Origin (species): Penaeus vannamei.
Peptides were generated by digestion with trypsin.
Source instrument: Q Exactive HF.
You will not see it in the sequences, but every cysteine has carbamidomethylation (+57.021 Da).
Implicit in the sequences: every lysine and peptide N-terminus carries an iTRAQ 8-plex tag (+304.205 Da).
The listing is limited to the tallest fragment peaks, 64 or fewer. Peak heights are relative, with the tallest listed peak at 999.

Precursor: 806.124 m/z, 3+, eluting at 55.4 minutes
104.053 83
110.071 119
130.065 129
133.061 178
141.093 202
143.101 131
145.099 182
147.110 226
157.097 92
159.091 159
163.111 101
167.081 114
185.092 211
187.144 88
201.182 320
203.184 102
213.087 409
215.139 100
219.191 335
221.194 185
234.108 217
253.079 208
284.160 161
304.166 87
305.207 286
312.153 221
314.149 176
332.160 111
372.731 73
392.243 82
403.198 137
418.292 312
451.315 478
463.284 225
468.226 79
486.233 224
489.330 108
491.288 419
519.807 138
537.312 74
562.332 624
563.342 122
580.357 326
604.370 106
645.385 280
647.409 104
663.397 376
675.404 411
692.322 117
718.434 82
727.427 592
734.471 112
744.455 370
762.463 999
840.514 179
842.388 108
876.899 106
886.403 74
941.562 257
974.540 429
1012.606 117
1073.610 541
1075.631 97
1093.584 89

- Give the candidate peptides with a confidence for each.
  #1 SAVTVPDVPSFATLFEK [secure, 99%]

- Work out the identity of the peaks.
  int. VPS 284.160 | int. VPD 312.153 | int. PSF-H2O 314.149 | int. PSF 332.160 | b1 392.243 | int. PSFA 403.198 | y1 451.315 | b2 463.284 | y2-NH3 563.342 | y2 580.357 | b4-H2O 645.385 | b4 663.397 | y3 727.427 | a5 734.471 | b5-H2O 744.455 | b5 762.463 | y4 840.514 | y5 941.562 | b7 974.540 | y6 1012.606 | b8 1073.610

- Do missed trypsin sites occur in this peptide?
  No site was missed.

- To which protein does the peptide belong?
  Hemocyanin subunit L1 (A0A059TGC6), residues 549 to 565; the same sequence is also encoded elsewhere (other genes: 3).

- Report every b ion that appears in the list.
  b1, b2, b4, b5, b7 and b8.